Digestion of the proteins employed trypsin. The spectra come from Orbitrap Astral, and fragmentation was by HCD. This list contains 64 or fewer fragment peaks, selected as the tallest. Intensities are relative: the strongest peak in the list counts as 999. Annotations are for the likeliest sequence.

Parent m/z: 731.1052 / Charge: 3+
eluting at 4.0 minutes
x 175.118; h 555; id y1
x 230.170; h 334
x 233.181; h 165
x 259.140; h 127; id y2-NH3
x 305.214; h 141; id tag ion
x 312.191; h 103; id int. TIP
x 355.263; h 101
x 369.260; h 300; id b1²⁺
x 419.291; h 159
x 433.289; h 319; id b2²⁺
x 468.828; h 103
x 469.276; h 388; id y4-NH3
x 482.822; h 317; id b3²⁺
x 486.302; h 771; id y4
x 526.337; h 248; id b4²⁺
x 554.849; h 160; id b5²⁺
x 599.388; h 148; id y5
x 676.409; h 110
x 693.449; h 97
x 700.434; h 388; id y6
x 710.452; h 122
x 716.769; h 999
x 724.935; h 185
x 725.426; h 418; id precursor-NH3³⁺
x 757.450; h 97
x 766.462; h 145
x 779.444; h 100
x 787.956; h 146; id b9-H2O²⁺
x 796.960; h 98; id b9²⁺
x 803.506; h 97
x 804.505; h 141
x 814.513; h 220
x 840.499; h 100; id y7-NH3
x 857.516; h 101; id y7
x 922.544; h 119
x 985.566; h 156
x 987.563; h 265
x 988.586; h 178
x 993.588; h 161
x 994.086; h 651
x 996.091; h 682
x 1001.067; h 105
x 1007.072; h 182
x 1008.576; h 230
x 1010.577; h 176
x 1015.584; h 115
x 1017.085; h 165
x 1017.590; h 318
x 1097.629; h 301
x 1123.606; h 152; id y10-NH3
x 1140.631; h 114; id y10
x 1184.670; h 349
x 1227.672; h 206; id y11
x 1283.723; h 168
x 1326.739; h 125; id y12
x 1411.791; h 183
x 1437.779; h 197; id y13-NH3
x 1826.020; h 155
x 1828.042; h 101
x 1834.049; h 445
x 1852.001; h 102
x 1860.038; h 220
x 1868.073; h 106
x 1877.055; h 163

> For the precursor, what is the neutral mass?
2190.294 Da, i.e. (m/z − 1.00728) × 3.

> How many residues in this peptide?
14 residues long.

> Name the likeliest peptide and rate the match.
[TMTpro]-K[TMTpro]QVSGPER[Deamidated]TIPITR - 0.90

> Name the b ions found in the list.
b1, b2, b3, b4, b5 and b9.

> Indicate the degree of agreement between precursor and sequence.
Taking 731.1067 as the calculated m/z, the error equals -2.0 ppm.

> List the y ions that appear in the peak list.
y1, y4, y5, y6, y7, y10, y11 and y12.